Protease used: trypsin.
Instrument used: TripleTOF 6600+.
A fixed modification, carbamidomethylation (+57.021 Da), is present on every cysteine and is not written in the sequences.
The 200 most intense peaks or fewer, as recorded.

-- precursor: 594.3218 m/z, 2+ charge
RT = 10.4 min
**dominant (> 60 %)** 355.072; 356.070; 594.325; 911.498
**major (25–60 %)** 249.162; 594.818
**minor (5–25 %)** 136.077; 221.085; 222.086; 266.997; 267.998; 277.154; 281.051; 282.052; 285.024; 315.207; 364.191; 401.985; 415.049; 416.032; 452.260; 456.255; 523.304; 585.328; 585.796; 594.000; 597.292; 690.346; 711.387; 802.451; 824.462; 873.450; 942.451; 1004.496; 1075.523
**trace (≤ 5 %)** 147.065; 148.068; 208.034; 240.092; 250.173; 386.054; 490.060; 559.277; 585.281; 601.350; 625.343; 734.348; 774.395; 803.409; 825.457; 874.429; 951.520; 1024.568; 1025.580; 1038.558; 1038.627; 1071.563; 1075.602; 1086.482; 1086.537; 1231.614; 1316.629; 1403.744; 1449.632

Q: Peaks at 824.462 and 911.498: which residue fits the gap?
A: gap=87.036; residue=serine (S); residue mass=87.032

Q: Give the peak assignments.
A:
y3 +PAK 315.207
y4 +H 452.260
y5 +A 523.304
y7 +ST 711.387
y8 +L 824.462
y9 +S 911.498
y9^2 456.255
y10 +I 1024.568
b2 +YI 277.154
b3 +S 364.191
b8 873.450
a2 249.162
p-H2O^2 585.328
p^2 594.325
immonium Y 136.077
y10 iso1 1025.580

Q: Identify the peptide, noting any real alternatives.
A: YISLSTAHPAK
Confidence: 0.99
Not ruled out: none

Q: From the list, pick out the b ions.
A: b2, b3 and b8.